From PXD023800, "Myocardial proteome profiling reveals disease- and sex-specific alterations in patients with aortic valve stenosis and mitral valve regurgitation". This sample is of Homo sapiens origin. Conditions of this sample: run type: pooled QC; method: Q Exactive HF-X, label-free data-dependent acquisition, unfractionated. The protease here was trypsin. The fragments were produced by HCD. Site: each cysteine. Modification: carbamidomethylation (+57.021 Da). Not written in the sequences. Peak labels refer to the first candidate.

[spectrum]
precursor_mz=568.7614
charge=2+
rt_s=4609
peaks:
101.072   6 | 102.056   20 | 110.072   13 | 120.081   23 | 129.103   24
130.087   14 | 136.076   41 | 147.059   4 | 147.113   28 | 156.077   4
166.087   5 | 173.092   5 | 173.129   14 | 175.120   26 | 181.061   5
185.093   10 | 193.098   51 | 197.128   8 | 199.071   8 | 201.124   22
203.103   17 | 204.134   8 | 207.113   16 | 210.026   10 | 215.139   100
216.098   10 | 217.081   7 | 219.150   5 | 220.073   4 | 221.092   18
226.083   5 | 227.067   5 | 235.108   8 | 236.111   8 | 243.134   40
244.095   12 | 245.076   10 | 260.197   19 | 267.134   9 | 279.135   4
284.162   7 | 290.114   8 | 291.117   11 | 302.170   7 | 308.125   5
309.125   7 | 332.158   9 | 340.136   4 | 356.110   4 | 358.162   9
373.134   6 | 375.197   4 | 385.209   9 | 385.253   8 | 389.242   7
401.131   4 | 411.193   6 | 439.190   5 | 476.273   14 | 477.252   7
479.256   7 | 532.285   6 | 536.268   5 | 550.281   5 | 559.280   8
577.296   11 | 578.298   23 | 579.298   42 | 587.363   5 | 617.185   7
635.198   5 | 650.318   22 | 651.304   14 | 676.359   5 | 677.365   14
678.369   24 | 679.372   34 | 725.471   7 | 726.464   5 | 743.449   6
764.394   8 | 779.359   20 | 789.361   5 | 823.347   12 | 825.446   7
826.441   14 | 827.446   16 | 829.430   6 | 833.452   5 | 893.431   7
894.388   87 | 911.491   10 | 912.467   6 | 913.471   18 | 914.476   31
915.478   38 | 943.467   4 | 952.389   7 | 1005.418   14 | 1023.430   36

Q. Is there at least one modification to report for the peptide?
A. No reportable modification.

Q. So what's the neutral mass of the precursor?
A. With 1.00728 as the proton mass, (m/z − 1.00728) × 2 = 1135.508 Da.

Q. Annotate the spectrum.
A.
m/z 147.113: y1
m/z 260.197: y2
m/z 389.242: y3
m/z 650.318: y5
m/z 779.359: y6
m/z 894.388: y7
m/z 1023.430: y8
m/z 243.134: b2
m/z 358.162: b3
m/z 129.103: y1-H2O
m/z 130.087: y1-NH3
m/z 1005.418: y8-H2O
m/z 215.139: a2
m/z 102.056: imm(E)

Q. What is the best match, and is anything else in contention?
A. LEDECTELK
Probability: 0.99
Could also be: none found

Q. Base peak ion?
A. For m/z 215.139, the assignment is a2: the first 2 residues (LE), charge 1+, minus CO.